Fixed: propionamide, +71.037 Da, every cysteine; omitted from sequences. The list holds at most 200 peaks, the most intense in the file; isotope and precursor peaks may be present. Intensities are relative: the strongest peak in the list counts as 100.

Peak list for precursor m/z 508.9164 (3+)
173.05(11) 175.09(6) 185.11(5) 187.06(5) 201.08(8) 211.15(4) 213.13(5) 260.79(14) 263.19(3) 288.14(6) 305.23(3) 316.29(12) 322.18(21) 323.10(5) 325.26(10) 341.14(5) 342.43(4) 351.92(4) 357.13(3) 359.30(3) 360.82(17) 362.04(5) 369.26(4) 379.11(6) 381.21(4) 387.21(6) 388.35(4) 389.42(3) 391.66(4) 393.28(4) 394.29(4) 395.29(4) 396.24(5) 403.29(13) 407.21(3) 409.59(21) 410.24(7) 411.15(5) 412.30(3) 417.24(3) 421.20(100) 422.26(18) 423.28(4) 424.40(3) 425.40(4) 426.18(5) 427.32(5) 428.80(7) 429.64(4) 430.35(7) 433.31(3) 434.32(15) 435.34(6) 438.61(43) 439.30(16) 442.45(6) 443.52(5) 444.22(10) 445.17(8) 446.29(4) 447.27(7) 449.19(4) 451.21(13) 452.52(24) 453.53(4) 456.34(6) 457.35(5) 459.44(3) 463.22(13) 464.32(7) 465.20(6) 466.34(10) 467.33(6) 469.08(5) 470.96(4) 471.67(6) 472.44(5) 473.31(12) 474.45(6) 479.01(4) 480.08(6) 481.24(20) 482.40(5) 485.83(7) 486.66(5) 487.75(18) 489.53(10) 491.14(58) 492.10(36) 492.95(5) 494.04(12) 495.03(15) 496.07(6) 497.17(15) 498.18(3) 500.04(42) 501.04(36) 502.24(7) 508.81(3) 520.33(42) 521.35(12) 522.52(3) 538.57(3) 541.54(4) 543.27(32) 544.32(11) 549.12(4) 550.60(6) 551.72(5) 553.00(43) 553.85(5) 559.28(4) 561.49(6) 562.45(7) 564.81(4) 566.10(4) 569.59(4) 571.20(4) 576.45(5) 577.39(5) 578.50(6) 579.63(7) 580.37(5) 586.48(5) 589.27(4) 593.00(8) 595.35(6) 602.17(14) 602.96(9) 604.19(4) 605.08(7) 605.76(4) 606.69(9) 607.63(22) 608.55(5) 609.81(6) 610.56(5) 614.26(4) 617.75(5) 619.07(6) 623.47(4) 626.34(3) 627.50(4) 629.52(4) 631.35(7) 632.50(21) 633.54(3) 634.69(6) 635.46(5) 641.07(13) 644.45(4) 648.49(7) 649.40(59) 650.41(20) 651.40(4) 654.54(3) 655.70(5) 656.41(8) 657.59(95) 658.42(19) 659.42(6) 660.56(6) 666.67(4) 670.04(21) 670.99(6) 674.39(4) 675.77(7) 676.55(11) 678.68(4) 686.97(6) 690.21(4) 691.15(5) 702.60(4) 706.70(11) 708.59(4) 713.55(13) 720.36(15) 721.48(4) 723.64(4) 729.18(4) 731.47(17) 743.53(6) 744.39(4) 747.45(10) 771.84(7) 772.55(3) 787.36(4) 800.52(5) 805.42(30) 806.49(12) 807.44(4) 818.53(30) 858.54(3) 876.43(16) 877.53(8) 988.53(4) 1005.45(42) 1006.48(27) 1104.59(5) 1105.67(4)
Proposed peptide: VSGAEVDFAEVVM(+15.99)R (99%)
Molecular formula: C65H105N17O23S | Error: -1.1 ppm | Backbone bonds with an ion: 10 of 13 | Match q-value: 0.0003 | Stretches of unproven order: G3-E5, M13-R14
Ions assigned: 260.79 y4²⁺, 322.18 y2, 325.26 y5²⁺, 360.82 y6²⁺, 403.29 y3-H2O or b8²⁺, 421.20 y3, 422.26 y3 iso1, 434.32 y7²⁺, 438.61 b9²⁺, 444.22 b5, 520.33 y4, 521.35 y4 iso1, 543.27 b6, 544.32 b6 iso1, 553.00 b11²⁺, 649.40 y5, 650.41 y5 iso1, 670.04 y12²⁺, 713.55 y13²⁺, 720.36 y6, 721.48 y6 iso1, 805.42 b8, 806.49 b8 iso1, 876.43 b9, 877.53 b9 iso1, 1005.45 b10, 1006.48 b10 iso1, 1104.59 b11, 1105.67 b11 iso1

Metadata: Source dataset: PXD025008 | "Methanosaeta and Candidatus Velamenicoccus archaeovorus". Sample details: run type: fraction series; organism: Methanosaeta and Candidatus Velamenicoccus archaeovorus (enrichment culture); material: cells; medium: methanogenic medium with limonene as carbon source; extract: 10 000 S pellet (10kS cells); fraction: gel slice 10. enzyme=trypsin. Acquisition: CID on LTQ Orbitrap Velos. Fragment tolerance: 0.5 m/z.